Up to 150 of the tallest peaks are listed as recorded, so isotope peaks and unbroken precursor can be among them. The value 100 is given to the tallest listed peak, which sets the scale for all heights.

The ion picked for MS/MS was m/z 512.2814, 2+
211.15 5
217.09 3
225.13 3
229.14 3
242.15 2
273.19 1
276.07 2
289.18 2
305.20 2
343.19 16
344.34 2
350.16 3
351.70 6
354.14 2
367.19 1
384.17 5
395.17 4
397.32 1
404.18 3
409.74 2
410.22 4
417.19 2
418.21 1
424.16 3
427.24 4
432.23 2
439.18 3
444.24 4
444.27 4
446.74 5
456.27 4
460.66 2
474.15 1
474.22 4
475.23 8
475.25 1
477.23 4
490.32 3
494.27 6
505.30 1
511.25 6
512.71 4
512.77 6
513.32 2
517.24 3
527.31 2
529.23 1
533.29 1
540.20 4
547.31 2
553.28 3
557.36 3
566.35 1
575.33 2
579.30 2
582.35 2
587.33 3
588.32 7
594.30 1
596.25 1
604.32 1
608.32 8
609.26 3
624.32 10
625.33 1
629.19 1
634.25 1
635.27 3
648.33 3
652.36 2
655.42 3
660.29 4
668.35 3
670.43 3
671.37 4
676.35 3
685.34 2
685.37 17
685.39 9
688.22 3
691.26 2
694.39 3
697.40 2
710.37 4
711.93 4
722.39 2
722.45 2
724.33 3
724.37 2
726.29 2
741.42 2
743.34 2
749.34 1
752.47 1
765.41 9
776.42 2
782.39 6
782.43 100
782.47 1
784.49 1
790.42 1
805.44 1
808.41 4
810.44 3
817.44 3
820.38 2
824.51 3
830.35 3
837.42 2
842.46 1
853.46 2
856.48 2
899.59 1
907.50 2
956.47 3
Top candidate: LQPPIGENR
How sure: confident, 98%
Not ruled out: none
Molecular formula: C44H74N14O14
Error: -2.6 ppm
Matched intensity: 39%
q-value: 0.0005
Neutral mass: 1022.548 Da
Order taken from the database: L1-Q2, E7-R9
Interpreted peaks:
| m/z | ion |
|---|---|
| 225.13 | b2-NH3 |
| 242.15 | b2 |
| 343.19 | y6(2+) |
| 418.21 | y3 |
| 446.74 | y8-H2O(2+) |
| 475.23 | y4 |
| 494.27 | int(PPIGE) |
| 588.32 | y5 |
| 608.32 | int(PPIGEN) |
| 668.35 | y6-NH3 |
| 685.37 | y6 |
| 782.43 | y7 |

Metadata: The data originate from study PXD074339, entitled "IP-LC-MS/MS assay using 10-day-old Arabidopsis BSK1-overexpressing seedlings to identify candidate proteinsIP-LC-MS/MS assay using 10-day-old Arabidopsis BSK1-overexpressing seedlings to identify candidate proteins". This sample is of Arabidopsis thaliana origin. Sample conditions: material: seedlings; time: 10 days; extract: anti-GFP immunoprecipitation. Digestion: trypsin. These are CID spectra acquired on timsTOF Pro.